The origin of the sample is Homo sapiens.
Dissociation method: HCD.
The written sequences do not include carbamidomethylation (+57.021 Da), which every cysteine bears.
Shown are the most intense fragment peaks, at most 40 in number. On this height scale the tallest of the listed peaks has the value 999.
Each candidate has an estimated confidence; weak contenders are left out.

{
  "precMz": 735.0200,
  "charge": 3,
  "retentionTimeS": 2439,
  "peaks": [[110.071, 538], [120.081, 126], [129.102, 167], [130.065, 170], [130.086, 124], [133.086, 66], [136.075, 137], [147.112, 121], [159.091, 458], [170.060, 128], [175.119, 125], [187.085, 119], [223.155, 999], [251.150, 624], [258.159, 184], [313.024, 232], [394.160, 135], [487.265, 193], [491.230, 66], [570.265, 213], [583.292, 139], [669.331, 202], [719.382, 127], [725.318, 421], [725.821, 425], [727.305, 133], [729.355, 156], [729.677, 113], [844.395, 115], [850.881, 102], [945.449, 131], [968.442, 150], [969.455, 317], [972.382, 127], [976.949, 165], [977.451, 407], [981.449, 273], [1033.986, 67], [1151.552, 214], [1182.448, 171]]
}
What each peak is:
| m/z | ion |
|---|---|
| 223.155 | a2 |
| 251.150 | b2 |
| 110.071 | H immonium |
| 159.091 | W immonium |
| 981.449 | y8 |
| 1151.552 | y10 |
| 487.265 | y4 |
| 129.102 | y1-H2O |
| 976.949 | y17(2+) |
| 729.355 | y6 |
| 968.442 | y17-NH3(2+) |
| 719.382 | b7 |
| 130.086 | y1-NH3 |
| 147.112 | y1 |
| 844.395 | y7 |
| 491.230 | y8(2+) |
Best candidate: HIGPVNTWM[Oxidation]GLHDQNGPWK (90%)
Molecular formula: C99H143N29O27S; Intensity explained: 51%; Cleavages seen: 8 of 18; Residues the ladder does not order: H1-I2, G3-T7, W8-M9, G10-L11, Q14-N15, G16-W18